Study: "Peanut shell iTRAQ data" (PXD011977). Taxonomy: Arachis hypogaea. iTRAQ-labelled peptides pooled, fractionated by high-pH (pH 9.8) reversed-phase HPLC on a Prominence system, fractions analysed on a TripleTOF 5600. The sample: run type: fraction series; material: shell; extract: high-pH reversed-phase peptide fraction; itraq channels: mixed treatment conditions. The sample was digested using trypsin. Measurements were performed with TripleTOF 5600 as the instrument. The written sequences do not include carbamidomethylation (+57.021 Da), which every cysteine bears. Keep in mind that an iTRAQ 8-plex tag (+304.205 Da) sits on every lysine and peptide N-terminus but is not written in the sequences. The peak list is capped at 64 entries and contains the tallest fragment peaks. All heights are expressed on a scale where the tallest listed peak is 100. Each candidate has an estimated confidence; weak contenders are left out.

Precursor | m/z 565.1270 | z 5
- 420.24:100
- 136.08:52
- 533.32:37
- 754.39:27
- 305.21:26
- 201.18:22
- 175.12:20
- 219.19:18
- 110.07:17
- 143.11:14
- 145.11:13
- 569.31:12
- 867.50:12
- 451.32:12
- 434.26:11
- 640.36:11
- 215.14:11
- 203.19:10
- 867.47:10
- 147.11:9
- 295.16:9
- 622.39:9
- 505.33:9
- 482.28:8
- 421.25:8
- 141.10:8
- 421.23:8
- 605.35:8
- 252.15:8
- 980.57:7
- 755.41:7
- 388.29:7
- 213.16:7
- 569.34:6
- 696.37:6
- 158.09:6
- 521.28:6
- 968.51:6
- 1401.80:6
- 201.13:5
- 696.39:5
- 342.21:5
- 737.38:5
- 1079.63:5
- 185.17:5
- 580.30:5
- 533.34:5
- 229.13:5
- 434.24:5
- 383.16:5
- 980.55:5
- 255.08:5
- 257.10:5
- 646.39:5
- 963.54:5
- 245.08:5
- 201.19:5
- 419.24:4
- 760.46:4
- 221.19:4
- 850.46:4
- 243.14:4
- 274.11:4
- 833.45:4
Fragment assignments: 110.07 [immonium H], 136.08 [immonium Y], 158.09 [y1-NH3], 175.12 [y1], 305.21 [cleaved tag], 420.24 [b1], 434.24 [y8(2+)], 482.28 [y4], 505.33 [a2], 533.32 [b2], 569.31 [y5], 605.35 [internal GDK], 640.36 [y6], 696.39 [b3], 737.38 [y7-NH3], 754.39 [y7], 850.46 [y8-NH3], 867.47 [y8], 963.54 [y9-NH3], 980.57 [y9], 1079.63 [y10], 1401.80 [b7]
Potential peptides:
- DIYTGDKVEIVILNASGIHR: almost certain, 99%
Elemental formula: C112[13C]14H209N33[15N]2O37 | Precursor error: +1.0 ppm | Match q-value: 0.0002 | Protein's organism: Arachis hypogaea | Measured neutral mass: 2820.599 Da